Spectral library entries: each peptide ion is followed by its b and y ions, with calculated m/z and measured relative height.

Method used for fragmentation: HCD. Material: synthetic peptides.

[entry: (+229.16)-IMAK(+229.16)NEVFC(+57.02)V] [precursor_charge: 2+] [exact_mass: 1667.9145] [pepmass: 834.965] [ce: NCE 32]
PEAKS
- 278.117  19 [y2+]
- 343.254  30 [b1+]
- 425.185  6 [y3+]
- 474.295  16 [b2+]
- 508.820  9 [b5++]
- 545.332  8 [b3+]
- 573.341  90 [b6++]
- 622.875  100 [b7++]
- 696.410  85 [b8++]
- 776.425  58 [b9++]
- 902.590  3 [b4+]
- 1016.633  3 [b5+]
- 1124.597  5 [y7+]
- 1145.675  8 [b6+]
- 1195.634  7 [y8+]
- 1244.744  8 [b7+]
- 1326.675  15 [y9+]
- 1391.812  5 [b8+]

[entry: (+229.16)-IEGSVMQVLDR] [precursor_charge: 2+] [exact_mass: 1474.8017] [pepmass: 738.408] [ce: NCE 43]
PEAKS
- 175.119  100 [y1+]
- 290.146  8 [y2+]
- 343.254  24 [b1+]
- 403.230  6 [y3+]
- 472.297  17 [b2+]
- 502.298  5 [y4+]
- 529.318  8 [b3+]
- 616.350  32 [b4+]
- 630.357  3 [y5+]
- 715.419  46 [b5+]
- 761.397  5 [y6+]
- 846.459  23 [b6+]
- 860.466  3 [y7+]
- 947.498  3 [y8+]
- 974.518  18 [b7+]
- 1004.519  14 [y9+]
- 1073.586  4 [b8+]
- 1133.562  14 [y10+]
- 1301.697  6 [b10+]

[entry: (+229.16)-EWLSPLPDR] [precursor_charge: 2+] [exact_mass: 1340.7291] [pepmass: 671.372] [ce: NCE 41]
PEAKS
- 175.119  100 [y1+]
- 290.146  2 [y2+]
- 359.213  73 [b1+]
- 387.199  24 [y3+]
- 500.283  2 [y4+]
- 545.292  56 [b2+]
- 597.336  20 [y5+]
- 658.376  42 [b3+]
- 684.367  17 [y6+]
- 745.408  48 [b4+]
- 797.452  11 [y7+]
- 842.461  3 [b5+]
- 955.545  5 [b6+]
- 983.531  20 [y8+]

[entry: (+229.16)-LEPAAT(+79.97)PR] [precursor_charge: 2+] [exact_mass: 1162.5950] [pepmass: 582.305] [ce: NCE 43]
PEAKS
- 175.119  62 [y1+]
- 272.172  100 [y2+]
- 343.254  26 [b1+]
- 472.297  57 [b2+]
- 569.350  8 [b3+]
- 640.387  17 [b4+]
- 711.424  10 [b5+]

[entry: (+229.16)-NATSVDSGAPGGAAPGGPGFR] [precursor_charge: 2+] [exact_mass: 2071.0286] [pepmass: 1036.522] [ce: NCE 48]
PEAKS
- 175.119  32 [y1+]
- 322.187  4 [y2+]
- 344.213  100 [b1+]
- 379.209  2 [y3+]
- 415.250  53 [b2+]
- 476.262  13 [y4+]
- 516.298  30 [b3+]
- 533.283  9 [y5+]
- 556.286  5 [y13++]
- 590.305  3 [y6+]
- 603.330  27 [b4+]
- 687.357  22 [y7+]
- 702.398  6 [b5+]
- 758.394  6 [y8+]
- 817.425  21 [b6+]
- 886.453  6 [y10+]
- 904.457  6 [b7+]
- 943.474  8 [y11+]
- 961.479  12 [b8+]
- 1032.516  7 [b9+]
- 1040.527  12 [y12+]
- 1168.586  3 [y14+]
- 1255.618  11 [y15+]
- 1370.645  2 [y16+]

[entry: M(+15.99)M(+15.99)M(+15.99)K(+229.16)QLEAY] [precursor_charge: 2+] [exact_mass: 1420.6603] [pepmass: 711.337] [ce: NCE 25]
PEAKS
- 182.081  7 [y1+]
- 253.118  8 [y2+]
- 295.078  9 [b2+]
- 382.161  5 [y3+]
- 400.189  2 [b4++]
- 442.113  2 [b3+]
- 464.219  26 [b5++]
- 495.245  5 [y4+]
- 520.761  43 [b6++]
- 585.282  100 [b7++]
- 620.800  78 [b8++]
- 623.304  3 [y5+]
- 637.820  2 [y8++]
- 799.371  5 [b4+]
- 927.430  5 [b5+]
- 980.561  6 [y6+]
- 1040.514  8 [b6+]
- 1127.597  7 [y7+]
- 1169.557  2 [b7+]

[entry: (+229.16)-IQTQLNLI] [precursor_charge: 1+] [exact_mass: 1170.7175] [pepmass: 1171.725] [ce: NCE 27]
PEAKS
- 343.254  23 [b1+]
- 471.313  39 [b2+]
- 572.361  29 [b3+]
- 600.372  2 [y5+]
- 700.419  68 [b4+]
- 813.503  79 [b5+]
- 829.478  7 [y7+]
- 927.546  83 [b6+]
- 1040.630  100 [b7+]

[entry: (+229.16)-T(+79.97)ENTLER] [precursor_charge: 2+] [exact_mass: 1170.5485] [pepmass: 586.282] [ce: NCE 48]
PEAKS
- 175.119  100 [y1+]
- 304.162  11 [y2+]
- 411.184  4 [b1+]
- 417.246  9 [y3+]
- 518.293  8 [y4+]
- 632.336  20 [y5+]
- 654.270  5 [b3+]
- 761.379  7 [y6+]

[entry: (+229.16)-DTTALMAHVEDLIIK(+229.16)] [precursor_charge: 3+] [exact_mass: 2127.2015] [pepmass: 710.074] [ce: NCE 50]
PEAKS
- 345.197  14 [b1+]
- 376.276  27 [y1+]
- 446.245  11 [b2+]
- 489.360  19 [y2+]
- 547.292  39 [b3+]
- 602.444  5 [y3+]
- 618.330  100 [b4+]
- 715.528  3 [y4+]
- 731.414  86 [b5+]
- 830.555  1 [y5+]
- 862.454  28 [b6+]
- 933.491  14 [b7+]
- 959.597  1 [y6+]